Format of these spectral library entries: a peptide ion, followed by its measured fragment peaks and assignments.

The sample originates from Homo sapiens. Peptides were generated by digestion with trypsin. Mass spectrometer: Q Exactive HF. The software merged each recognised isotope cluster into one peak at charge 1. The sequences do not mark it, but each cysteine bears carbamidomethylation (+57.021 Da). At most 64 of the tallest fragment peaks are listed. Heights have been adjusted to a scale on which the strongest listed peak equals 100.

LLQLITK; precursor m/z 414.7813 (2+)
101.060/8
101.071/12 imm. Q
109.065/9
111.044/5
111.081/9
113.060/8
115.076/11
120.081/11
121.101/4
123.081/13
129.102/15 y1-18
130.086/5 y1-17
133.086/14
139.075/9
147.113/17 y1
151.075/7
153.055/8
153.091/5
155.070/5
165.091/6
169.086/21
173.128/50
175.119/10
183.102/7
193.086/7
193.122/11
199.180/100 a2
201.123/18
211.096/8
214.155/5 internal LQ-28
215.139/7 internal IT
221.117/9
223.086/25
224.139/5
227.175/23 b2
230.150/7 y2-18
239.128/7
242.150/25 internal LQ
248.160/31 y2
249.148/6
277.143/4
288.202/5
292.692/7 y5-18^2
295.154/15
313.164/26
319.154/4
337.164/19
344.976/8
355.175/9
355.234/32 b3
361.164/5
361.244/20 y3
379.175/6
401.287/7
438.270/4
456.280/5 internal QLIT
474.328/24 y4
492.245/4
500.355/15
584.376/17 y5-18
585.360/44 y5-17
602.387/59 y5
629.398/46
715.471/45 y6
Conf.: 0.99

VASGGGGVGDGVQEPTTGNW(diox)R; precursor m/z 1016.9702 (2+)
143.118/2 a2
171.113/3 b2
175.119/3 y1
298.114/3
300.168/2
316.125/2
328.161/2
329.142/2 internal GVGD
370.172/2
376.161/2 y2-17
387.198/4
393.187/3 y2
397.182/7
401.214/1
415.193/5
441.209/2
454.204/2
458.235/4 a7
468.220/9 b7-18
486.230/10 b7
496.251/2
500.210/2
507.231/2 y3
540.277/2
557.304/6 a8
564.252/13 y4
567.288/9 b8-18
585.299/8 b8
587.242/3
624.310/1 b9-18
665.300/9 y5
715.338/1
725.320/2
739.336/2 b10-18
743.332/2
757.348/4 b10
766.348/3 y6
796.358/4 b11-18
814.370/3 b11
845.389/2 y7-18
846.375/2 y7-17
863.400/100 y7
895.427/4 b12-18
913.437/2 b12
974.430/3 y8-18
982.420/2
992.443/27 y8
1023.484/2 b13-18
1102.491/3 y9-18
1103.475/7 y9-17
1120.501/32 y9
1152.526/4 b14-18
1170.535/2 b14
1219.570/6 y10
1276.590/25 y11
1391.618/7 y12
1431.618/2 y13-17
1448.639/42 y13
1547.707/5 y14
1604.727/4 y15
1661.745/4 y16
1844.812/2 y19-18
1862.821/2 y19
2014.920/5
Conf.: 0.90